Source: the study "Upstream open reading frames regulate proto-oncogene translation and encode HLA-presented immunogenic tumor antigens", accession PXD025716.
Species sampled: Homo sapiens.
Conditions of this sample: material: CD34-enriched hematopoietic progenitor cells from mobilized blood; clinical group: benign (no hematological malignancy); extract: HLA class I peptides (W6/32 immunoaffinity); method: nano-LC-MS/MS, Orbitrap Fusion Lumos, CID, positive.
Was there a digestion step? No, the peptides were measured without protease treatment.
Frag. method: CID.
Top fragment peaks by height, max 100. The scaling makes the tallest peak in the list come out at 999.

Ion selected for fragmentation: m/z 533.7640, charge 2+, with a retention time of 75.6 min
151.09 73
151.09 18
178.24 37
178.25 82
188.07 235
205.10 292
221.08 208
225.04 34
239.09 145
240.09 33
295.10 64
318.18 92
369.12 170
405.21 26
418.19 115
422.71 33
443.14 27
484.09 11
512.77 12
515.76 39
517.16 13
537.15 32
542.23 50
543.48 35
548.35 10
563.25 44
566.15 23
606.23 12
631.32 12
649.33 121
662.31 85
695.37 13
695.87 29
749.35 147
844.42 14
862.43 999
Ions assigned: 205.10 y_1 +W | 318.18 y_2 +L | 405.21 y_3 +S | 649.33 y_5 +PF | 418.19 b_4 | 662.31 b_6 +PF | 749.35 b_7 +S | 862.43 b_8 +L | 631.32 y_5-18 | 844.42 b_8-18 | 422.71 b_8-18^2+
Proposed peptides:
  KSSDPFSLW (prob. 99%)
Mods: none | Monoisotopic mass: 1065.5131 Da | Mass error: +0.3 ppm | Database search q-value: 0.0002 | From protein: Ubiquitin carboxyl-terminal hydrolase 34 (USP34, Q70CQ2) | Residues: 141-149 | Neutral mass: 1065.513 Da | Order not fixed by the main ion series: K1-D4, P5-F6